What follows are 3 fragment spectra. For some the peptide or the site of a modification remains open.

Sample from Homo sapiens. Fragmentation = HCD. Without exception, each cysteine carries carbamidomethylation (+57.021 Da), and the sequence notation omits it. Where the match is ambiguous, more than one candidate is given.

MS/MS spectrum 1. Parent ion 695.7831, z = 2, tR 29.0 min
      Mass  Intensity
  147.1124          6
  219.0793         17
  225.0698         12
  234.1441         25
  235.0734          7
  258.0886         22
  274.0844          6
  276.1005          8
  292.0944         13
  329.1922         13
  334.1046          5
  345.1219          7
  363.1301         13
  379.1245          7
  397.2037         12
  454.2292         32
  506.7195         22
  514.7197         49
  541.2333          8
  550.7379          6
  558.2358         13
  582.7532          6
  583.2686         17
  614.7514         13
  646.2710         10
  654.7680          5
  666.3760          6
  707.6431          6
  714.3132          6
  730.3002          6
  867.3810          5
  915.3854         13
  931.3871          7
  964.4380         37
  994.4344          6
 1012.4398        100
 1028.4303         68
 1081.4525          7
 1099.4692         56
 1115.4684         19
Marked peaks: 147.11 y1; 234.14 y2; 397.20 y3; 454.23 y4; 583.27 y5; 730.30 y6; 931.39 y8; 1028.43 y9; 514.72 y9++; 1115.47 y10; 558.24 y10++; 276.10 b3; 363.13 b4; 867.38 y8-CH4SO; 964.44 y9-CH4SO; 614.75 y11-H2O++; 258.09 b3-H2O; 345.12 b4-H2O; 219.08 internal SM; 334.10 internal M(ox)EG
Ranked matches:
1) GSMSPSNM(ox)EGYSK (possible)
2) GSM(ox)SPSNMEGYSK (possible)

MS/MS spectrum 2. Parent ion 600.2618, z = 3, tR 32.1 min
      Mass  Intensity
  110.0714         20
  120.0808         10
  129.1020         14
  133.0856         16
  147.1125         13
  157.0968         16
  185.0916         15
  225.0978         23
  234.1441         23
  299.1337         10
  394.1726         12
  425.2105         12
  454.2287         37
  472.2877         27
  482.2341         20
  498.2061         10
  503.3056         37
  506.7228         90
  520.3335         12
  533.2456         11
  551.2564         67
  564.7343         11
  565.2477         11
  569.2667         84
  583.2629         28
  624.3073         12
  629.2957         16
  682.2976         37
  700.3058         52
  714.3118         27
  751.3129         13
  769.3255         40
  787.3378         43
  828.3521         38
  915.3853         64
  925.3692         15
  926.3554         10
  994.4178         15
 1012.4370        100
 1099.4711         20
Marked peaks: 147.11 y1; 234.14 y2; 454.23 y4; 714.31 y6; 828.35 y7; 915.39 y8; 1012.44 y9; 506.72 y9++; 1099.47 y10; 225.10 b2; 425.21 b4; 482.23 b5; 569.27 b6; 700.31 b7; 787.34 b8; 394.17 b8++; 129.10 y1-H2O; 994.42 y9-H2O; 498.21 y9-NH3++; 551.26 b6-H2O; 682.30 b7-H2O; 769.33 b8-H2O; 157.10 internal SP-CO; 185.09 internal SP; 299.13 internal PSN; 110.07 imm H
Ranked matches:
1) HSSLGSMSPSNMEGYSK (confident)
Matched intensity: 80%

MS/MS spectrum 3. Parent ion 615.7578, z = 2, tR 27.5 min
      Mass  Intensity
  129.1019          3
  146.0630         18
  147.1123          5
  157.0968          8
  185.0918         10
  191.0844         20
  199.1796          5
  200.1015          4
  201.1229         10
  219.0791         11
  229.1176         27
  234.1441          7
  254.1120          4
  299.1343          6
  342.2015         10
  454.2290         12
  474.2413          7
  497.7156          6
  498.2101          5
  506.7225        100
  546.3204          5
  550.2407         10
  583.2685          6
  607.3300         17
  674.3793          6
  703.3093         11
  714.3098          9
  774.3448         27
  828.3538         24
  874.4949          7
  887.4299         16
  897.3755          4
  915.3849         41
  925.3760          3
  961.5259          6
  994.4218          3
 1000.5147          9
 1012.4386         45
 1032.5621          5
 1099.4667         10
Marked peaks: 147.11 y1; 234.14 y2; 454.23 y4; 583.27 y5; 714.31 y6; 828.35 y7; 915.38 y8; 1012.44 y9; 506.72 y9++; 1099.47 y10; 550.24 y10++; 219.08 b2; 129.10 y1-H2O; 897.38 y8-H2O; 994.42 y9-H2O; 497.72 y9-H2O++; 498.21 y9-NH3++; 191.08 a2; 157.10 internal SP-CO; 185.09 internal SP; 299.13 internal PSN
Ranked matches:
1) MSPSNMEGYSK (confident)
Matched intensity: 64%